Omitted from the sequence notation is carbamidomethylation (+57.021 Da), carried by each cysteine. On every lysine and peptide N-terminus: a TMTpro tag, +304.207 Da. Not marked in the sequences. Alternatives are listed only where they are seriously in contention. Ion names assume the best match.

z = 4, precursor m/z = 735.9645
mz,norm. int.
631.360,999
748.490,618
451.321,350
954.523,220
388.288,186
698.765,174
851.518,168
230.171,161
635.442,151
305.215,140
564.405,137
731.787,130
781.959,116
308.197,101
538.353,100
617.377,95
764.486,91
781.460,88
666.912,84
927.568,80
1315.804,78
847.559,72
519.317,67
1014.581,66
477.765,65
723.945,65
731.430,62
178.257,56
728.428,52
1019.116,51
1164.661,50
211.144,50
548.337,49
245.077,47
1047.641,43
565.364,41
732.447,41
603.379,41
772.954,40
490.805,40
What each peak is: [(451.321, "y1 +K"), (538.353, "y2 +S"), (748.490, "y4 +PL"), (847.559, "y5 +V"), (490.805, "b3++ +KEN"), (519.317, "b4++ +G"), (617.377, "b6++ +PV"), (666.912, "b7++ +V"), (731.430, "b8++ +E"), (781.959, "b9++ +T"), (1047.641, "b11++ +VK"), (698.765, "b11+++"), (731.787, "b12+++ +V"), (772.954, "b9-H2O++"), (305.215, "intact tag")]
Suggested sequence: KENGPVVETVKVPLSK [0.99]
PTMs: only the fixed ones | Molecular formula: C109[13C]28H234N24[15N]8O36 | Calculated monoisotopic mass: 2939.8166 Da | Precursor error: +4.2 ppm | Bond coverage: 10 of 15 | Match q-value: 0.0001 | Measured neutral mass: 2939.829 Da | Order taken from the database: K1-N3, P5-V6, V10-K11, P13-L14

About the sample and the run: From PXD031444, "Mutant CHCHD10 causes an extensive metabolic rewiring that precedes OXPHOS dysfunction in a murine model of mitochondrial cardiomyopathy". Organism: Mus musculus. The digest was prepared with trypsin. Instrument: Orbitrap Fusion Lumos; fragmentation: HCD.